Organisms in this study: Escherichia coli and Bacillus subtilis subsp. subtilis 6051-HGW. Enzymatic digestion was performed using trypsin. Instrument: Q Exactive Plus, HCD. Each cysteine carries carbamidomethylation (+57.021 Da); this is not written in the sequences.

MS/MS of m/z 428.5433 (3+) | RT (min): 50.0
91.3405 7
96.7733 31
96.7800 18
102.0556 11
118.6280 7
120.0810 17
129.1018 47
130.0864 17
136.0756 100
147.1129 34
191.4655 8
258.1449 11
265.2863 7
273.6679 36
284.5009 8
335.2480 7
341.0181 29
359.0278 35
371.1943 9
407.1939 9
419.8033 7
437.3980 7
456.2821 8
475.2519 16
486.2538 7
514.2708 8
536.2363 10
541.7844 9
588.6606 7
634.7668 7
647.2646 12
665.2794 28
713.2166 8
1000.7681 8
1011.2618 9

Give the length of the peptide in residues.
Peptide length = 10 residues.

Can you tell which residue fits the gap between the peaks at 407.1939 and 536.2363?
Measured gap 129.0424 versus residue mass 129.0426: a match to glutamate (E).

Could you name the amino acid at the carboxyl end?
That is lysine (K).

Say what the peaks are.
imm. E: 102.0556
y1-H2O: 129.1018
y1-NH3: 130.0864
imm. Y: 136.0756
y1: 147.1129
y2-H2O: 258.1449
y3: 407.1939
b4: 456.2821
y4: 536.2363
y5-H2O: 647.2646
y5: 665.2794

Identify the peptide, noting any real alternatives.
LKDVYEEMEK 99%

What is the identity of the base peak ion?
The signal at m/z 136.0756 corresponds to imm. Y, namely the immonium ion of tyrosine.

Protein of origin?
Putative disulfide oxidoreductase YuzD (yuzD, O32118, Bacillus subtilis), residues 92 to 101.